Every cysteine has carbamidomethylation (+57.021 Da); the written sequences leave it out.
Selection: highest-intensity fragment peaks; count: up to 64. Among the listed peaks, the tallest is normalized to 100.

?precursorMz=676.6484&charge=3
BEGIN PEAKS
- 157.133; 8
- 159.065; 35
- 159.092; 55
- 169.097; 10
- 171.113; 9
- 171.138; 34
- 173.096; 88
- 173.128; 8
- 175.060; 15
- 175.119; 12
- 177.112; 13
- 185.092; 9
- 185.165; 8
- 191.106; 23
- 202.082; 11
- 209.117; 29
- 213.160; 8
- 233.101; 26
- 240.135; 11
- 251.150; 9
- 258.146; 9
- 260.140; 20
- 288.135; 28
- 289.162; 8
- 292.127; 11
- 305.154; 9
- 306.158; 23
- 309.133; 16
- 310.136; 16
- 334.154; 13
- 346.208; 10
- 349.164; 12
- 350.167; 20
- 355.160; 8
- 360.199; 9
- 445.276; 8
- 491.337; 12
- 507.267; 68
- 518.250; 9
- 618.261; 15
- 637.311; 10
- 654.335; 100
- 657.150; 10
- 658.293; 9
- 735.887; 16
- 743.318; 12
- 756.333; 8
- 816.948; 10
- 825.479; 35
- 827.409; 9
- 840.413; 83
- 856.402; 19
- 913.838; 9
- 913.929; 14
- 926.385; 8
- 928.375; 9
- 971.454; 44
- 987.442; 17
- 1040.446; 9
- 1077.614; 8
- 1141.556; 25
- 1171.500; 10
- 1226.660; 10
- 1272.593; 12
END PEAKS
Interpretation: NSPPSCLMGLMWFFANR - 99%
Modifications: only the fixed ones | Calculated mass: 2026.9216 Da | Error: +0.9 ppm | Share of listed intensity explained: 45% | Measured neutral mass: 2026.923 Da | Specificity: one end was not made by the enzyme
Ion assignments:
y1+: 175.119
y2+: 289.162
y3+: 360.199
y4+: 507.267
y5+: 654.335
y6+: 840.413
y7+: 971.454
y9+: 1141.556
y10+: 1272.593
y15++: 913.929
b2+: 202.082
b7+: 756.333
y5-NH3+: 637.311
y14-H2O++: 856.402
b9-H2O+: 926.385
b10-NH3+: 1040.446
b11-NH3+: 1171.500
internal GL: 171.113
internal SP: 185.092
internal WF-CO: 306.158
internal WF: 334.154
Imm-W: 159.092

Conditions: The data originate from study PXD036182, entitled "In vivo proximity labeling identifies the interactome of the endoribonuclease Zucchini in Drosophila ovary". Sample source (organism): Drosophila melanogaster. Sample details: material: ovary; genotype: transgenic Zucchini-TurboID; treatment: bait: Zucchini-TurboID; extract: streptavidin-enriched biotinylated peptides. Peptides were generated by digestion with trypsin. Spectra were recorded on Orbitrap Eclipse using HCD fragmentation.